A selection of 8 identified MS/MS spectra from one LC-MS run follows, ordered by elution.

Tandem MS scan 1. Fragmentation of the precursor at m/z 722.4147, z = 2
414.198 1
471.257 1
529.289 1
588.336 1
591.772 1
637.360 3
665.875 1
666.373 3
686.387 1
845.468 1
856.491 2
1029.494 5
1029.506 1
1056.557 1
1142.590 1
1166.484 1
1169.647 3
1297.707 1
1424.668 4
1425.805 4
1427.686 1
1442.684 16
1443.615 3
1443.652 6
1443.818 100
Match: LGKGDKSAVAEIQK (90%)
Chemical formula: C62H110N18O21
Theoretical neutral mass: 1442.8093 Da
Explained peaks:
* 1443.818 = precursor
* 1169.647 = b12
* 637.360 = y12^2
* 856.491 = b9
* 845.468 = y8
* 1297.707 = b13
* 588.336 = y5
* 471.257 = b5
* 665.875 = y13^2
* 1056.557 = b11
* 686.387 = b7

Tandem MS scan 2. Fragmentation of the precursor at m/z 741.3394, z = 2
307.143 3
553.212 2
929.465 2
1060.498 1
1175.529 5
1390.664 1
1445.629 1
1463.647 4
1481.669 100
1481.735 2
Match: LRNQTGAGMMDC(+57.02)K (90%)
Chemical formula: C57H100N20O20S3
Theoretical neutral mass: 1480.6585 Da
Protein's organism: Chryseobacterium nematophagum
Explained peaks:
* 1481.669 = precursor
* 1175.529 = b11
* 307.143 = y2
* 929.465 = b9
* 553.212 = y4
* 1060.498 = b10

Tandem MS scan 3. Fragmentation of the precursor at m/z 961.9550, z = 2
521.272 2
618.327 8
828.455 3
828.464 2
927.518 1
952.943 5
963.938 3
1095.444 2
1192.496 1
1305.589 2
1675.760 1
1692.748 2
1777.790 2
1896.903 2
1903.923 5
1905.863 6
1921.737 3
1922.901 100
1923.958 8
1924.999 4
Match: C(+57.02)FDSNDKEVPIPPNYK (90%)
Chemical formula: C85H127N21O28S
Theoretical neutral mass: 1921.8880 Da
Explained peaks:
* 1922.901 = precursor
* 618.327 = y5
* 952.943 = precursor-H2O^2
* 1095.444 = b9
* 1305.589 = b11
* 828.464 = y7
* 521.272 = y4
* 1192.496 = b10

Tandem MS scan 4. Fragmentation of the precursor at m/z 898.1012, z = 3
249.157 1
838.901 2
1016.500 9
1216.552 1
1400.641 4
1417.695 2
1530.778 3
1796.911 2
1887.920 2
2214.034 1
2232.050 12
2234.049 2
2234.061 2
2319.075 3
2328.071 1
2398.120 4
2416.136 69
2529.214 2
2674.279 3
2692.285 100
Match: YLPSPMDKDDIKGTDPNTDAEITR (90%)
Chemical formula: C114H182N30O43S
Theoretical neutral mass: 2691.2698 Da
Protein's organism: Chryseobacterium nematophagum
Explained peaks:
* 2692.285 = precursor
* 2416.136 = y22
* 2232.050 = y20
* 1016.500 = y9
* 2398.120 = y22-H2O
* 2319.075 = y21
* 1530.778 = y14
* 838.901 = b15^2
* 2529.214 = y23
* 1417.695 = y13
* 2214.034 = y20-H2O

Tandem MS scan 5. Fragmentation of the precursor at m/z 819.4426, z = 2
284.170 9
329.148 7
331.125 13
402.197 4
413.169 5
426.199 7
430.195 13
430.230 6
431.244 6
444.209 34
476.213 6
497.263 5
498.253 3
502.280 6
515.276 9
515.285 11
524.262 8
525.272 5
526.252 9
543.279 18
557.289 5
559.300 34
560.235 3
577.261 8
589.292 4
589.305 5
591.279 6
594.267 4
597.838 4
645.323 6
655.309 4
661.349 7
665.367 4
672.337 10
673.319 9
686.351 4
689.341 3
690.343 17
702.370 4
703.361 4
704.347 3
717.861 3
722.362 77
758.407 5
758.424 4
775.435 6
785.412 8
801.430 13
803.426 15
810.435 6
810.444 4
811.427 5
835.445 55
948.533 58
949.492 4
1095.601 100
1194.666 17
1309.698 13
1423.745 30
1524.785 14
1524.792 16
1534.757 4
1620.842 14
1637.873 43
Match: LTNDVFLLYGAFHK (99%)
Chemical formula: C79H116N18O20
Theoretical neutral mass: 1636.8613 Da
Protein's organism: Chryseobacterium nematophagum
Explained peaks:
* 1095.601 = y9
* 722.362 = y6
* 948.533 = y8
* 835.445 = y7
* 1637.873 = precursor
* 444.209 = b4
* 559.300 = y5
* 1423.745 = y12
* 543.279 = b5
* 1194.666 = y10
* 690.343 = b6
* 803.426 = b7
* 1524.785 = y13
* 331.125 = int(TND)
* 1309.698 = y11
* 430.195 = int(TNDV)
* 515.285 = a5
* 672.337 = b6-H2O
* 673.319 = b6-NH3
* 284.170 = y2
* 526.252 = b5-NH3
* 785.412 = b7-H2O
* 426.199 = b4-H2O
* 329.148 = int(NDV)
* 775.435 = a7
* 431.244 = y3
* 502.280 = y4
* 810.435 = precursor-H2O^2
* 476.213 = int(NDVF)
* 525.272 = b5-H2O
* 703.361 = y12-H2O^2
* 597.838 = y10^2

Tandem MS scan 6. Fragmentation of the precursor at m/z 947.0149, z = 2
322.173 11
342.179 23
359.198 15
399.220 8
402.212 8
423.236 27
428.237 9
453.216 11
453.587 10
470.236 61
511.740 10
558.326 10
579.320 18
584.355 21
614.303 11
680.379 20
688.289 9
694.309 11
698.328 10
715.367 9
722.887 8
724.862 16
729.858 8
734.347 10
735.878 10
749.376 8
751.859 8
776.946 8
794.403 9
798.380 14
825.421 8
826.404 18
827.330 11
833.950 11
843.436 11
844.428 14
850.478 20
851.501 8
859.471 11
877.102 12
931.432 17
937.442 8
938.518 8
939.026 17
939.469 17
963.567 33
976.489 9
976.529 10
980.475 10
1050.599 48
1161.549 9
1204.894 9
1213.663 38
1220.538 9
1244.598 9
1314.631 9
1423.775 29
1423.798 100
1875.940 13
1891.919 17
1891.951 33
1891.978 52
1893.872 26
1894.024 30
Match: NLNQPLYSLGITGVFTR (99%)
Chemical formula: C86H137N23O25
Theoretical neutral mass: 1892.0156 Da
Explained peaks:
* 1423.798 = y13
* 470.236 = b4
* 1050.599 = y10
* 1213.663 = b11
* 963.567 = y9
* 423.236 = y3
* 342.179 = b3
* 850.478 = y8
* 680.379 = b6
* 579.320 = y5
* 826.404 = b7-NH3
* 843.436 = b7
* 453.216 = b4-NH3
* 825.421 = b7-H2O

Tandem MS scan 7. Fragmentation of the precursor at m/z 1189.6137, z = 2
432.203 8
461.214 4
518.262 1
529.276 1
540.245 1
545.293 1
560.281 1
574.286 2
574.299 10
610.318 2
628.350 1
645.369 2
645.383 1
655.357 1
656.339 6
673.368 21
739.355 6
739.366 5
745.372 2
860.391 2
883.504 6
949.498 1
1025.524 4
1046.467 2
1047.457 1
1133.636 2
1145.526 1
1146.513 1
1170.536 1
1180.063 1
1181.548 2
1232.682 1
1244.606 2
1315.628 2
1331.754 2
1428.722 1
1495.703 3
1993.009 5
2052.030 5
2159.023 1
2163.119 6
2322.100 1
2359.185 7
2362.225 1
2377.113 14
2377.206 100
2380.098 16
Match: FANQIVPIPVEYNFLDENQK (90%)
Chemical formula: C110H164N26O33
Theoretical neutral mass: 2377.1954 Da
Explained peaks:
* 673.368 = b6
* 574.299 = b5
* 739.355 = y12-H2O^2
* 883.504 = b8
* 656.339 = b6-NH3
* 461.214 = b4
* 1495.703 = y12
* 645.369 = a6
* 655.357 = b6-H2O
* 518.262 = y4
* 1170.536 = y9

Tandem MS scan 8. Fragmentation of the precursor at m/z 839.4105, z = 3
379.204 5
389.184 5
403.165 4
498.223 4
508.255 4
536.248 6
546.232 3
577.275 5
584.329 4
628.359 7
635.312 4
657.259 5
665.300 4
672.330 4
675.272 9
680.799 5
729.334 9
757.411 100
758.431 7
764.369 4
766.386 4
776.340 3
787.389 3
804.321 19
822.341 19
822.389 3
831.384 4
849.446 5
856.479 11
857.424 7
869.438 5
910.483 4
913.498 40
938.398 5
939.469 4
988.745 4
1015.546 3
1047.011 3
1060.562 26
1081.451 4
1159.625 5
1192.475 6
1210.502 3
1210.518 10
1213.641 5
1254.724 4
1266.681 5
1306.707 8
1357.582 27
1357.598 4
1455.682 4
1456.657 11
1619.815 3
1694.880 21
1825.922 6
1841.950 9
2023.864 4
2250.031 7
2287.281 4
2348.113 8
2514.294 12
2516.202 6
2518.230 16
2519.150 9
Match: SWENSAFPYQFVFGVPADDVIK (90%)
Chemical formula: C120H166N26O34
Theoretical neutral mass: 2515.2060 Da
Protein's organism: Chryseobacterium nematophagum
Explained peaks:
* 757.411 = y7
* 913.498 = y9
* 1357.582 = b11
* 1060.562 = y10
* 1694.880 = y15
* 822.341 = b7
* 804.321 = b7-H2O
* 856.479 = y8
* 1456.657 = b12
* 1210.518 = b10
* 1841.950 = y16
* 675.272 = b6
* 1306.707 = y12
* 2516.202 = precursor
* 536.248 = int(FPYQ)
* 1159.625 = y11
* 389.184 = int(PYQ)
* 379.204 = y7^2
* 657.259 = b6-H2O
* 498.223 = int(PADDV)
* 403.165 = b3

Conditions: The sample comes from Chryseobacterium nematophagum. Conditions of this sample: material: culture supernatant (secreted proteins); time: overnight culture; extract: TCA precipitation. Digestion was done with trypsin. Note that the instrument was timsTOF HT.